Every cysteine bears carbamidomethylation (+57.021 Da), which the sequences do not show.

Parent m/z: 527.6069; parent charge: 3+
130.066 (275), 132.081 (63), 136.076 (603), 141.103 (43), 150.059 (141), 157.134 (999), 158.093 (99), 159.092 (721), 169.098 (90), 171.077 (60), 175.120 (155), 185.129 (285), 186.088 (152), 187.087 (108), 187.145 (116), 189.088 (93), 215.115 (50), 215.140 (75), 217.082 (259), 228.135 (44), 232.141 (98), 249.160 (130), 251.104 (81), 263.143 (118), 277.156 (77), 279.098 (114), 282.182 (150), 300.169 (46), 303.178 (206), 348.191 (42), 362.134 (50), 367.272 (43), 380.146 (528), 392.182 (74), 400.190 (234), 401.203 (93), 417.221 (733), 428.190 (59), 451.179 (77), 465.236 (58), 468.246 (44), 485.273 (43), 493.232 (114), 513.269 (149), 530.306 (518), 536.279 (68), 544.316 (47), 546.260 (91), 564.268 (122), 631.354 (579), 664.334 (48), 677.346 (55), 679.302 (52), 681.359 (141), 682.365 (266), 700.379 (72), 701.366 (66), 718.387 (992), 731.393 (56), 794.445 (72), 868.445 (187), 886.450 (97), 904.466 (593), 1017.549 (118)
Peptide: AITDYLWSTLNAGR (99%)
Modified residues: none
Formula: C71H109N19O22
Explained intensity: 80%
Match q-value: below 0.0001
Protein: Citrate synthase (FUG_LOCUS580703, A0A2H3FUF2)
Position in protein: 333-346
Neutral mass: 1579.799 Da
Order taken from the database: A1-I2, T3-D4
Fragment ions: 136.076 (immonium Y), 157.134 (a2), 158.093 (y1-NH3), 159.092 (immonium W), 171.077 (int. ST-H2O), 175.120 (y1), 185.129 (b2), 186.088 (int. NA), 187.145 (int. IT-CO), 189.088 (int. ST), 215.115 (y2-NH3), 215.140 (int. IT), 217.082 (int. TD), 228.135 (int. LN), 232.141 (y2), 249.160 (int. YL-CO), 251.104 (int. DY-CO), 277.156 (int. YL), 279.098 (int. DY), 300.169 (int. LW), 303.178 (y3), 362.134 (int. TDY-H2O), 380.146 (int. TDY), 392.182 (int. DYL), 400.190 (y4-NH3), 401.203 (b4), 417.221 (y4), 493.232 (int. ITDY), 530.306 (y5), 546.260 (b5-H2O), 564.268 (b5), 631.354 (y6), 677.346 (b6), 700.379 (y7-H2O), 701.366 (y7-NH3), 718.387 (y7), 886.450 (y8-H2O), 904.466 (y8), 1017.549 (y9)

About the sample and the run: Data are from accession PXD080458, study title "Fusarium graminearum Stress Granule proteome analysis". Material from Fusarium graminearum was analysed. Experimental condition: extract: stress granule-enriched fraction. The protein sample was treated with trypsin for digestion. Instrument of acquisition: Q Exactive.